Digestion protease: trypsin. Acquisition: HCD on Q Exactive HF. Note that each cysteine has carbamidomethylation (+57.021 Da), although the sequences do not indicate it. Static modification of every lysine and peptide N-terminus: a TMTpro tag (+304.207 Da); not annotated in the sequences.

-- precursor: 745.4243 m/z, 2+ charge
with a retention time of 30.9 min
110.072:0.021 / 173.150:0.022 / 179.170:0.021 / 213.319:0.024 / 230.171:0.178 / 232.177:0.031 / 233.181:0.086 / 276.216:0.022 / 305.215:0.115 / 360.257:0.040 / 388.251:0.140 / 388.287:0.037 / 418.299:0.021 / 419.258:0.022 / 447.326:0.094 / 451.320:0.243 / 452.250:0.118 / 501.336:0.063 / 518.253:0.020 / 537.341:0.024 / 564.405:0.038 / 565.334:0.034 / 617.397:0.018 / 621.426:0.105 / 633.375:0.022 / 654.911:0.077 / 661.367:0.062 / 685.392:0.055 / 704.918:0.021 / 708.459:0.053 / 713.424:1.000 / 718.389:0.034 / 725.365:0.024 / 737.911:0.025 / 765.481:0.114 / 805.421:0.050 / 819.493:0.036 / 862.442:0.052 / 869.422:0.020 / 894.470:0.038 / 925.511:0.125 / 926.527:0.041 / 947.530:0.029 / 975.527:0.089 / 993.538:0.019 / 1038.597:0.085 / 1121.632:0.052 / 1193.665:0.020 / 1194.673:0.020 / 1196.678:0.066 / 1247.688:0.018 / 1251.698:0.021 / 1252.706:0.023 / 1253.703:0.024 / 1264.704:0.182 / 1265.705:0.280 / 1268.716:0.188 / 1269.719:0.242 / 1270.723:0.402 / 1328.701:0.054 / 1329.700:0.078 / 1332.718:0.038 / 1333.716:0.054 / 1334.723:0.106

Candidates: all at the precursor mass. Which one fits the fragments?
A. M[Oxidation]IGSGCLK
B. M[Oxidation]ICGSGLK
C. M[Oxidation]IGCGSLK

It's B: M[Oxidation]ICGSGLK. Matched b and y fragment ions: 6 for A, 11 for B and 7 for C.

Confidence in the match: 99%
Peak labels:
* 713.424 = parent-CH4SO++
* 451.320 = y1+
* 925.511 = y6+
* 452.250 = b1+
* 305.215 = whole tag
* 765.481 = y5+
* 621.426 = y3+
* 975.527 = b7-CH4SO+
* 1038.597 = y7+
* 501.336 = b2-CH4SO+
* 661.367 = b3-CH4SO+
* 708.459 = y4+
* 862.442 = b6-CH4SO+
* 805.421 = b5-CH4SO+
* 564.405 = y2+
* 565.334 = b2+
* 718.389 = b4-CH4SO+
* 537.341 = a2+
* 725.365 = b3+
* 869.422 = b5+